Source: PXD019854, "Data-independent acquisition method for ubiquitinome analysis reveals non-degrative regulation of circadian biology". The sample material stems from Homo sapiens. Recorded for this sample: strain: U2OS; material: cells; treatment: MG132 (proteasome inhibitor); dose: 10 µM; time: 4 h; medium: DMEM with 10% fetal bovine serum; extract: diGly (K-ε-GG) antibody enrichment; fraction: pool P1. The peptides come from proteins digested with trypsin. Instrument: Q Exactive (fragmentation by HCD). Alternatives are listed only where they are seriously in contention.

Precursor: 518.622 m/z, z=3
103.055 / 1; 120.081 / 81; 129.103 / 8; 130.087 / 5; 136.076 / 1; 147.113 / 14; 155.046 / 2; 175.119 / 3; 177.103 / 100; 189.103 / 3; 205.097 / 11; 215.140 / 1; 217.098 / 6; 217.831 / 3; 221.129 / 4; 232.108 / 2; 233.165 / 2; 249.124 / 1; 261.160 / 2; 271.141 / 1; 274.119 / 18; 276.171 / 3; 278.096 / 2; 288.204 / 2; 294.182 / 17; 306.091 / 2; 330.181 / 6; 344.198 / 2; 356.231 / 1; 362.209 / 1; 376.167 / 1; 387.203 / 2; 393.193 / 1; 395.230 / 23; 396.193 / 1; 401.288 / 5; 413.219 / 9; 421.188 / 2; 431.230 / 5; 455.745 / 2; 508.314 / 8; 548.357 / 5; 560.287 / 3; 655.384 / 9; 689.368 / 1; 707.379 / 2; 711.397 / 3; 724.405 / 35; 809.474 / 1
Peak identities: 175.119 (y1 +R); 288.204 (y2 +L); 401.288 (y3 +L); 548.357 (y4 +F); 809.474 (y6 +NF); 356.231 (b2 +IK(gg)); 120.081 (imm F); 136.076 (imm Y)
ID: IK(gg)YPENFFLLR
Chance of being right: 99%
Modified residues: a diglycine remnant of ubiquitin on K2; Chemical formula: C75H112N18O18; Matched intensity: 23%; Neutral mass: 1552.844 Da; Order not shown by the fragments: I1-K2, Y3-E5, N6-F7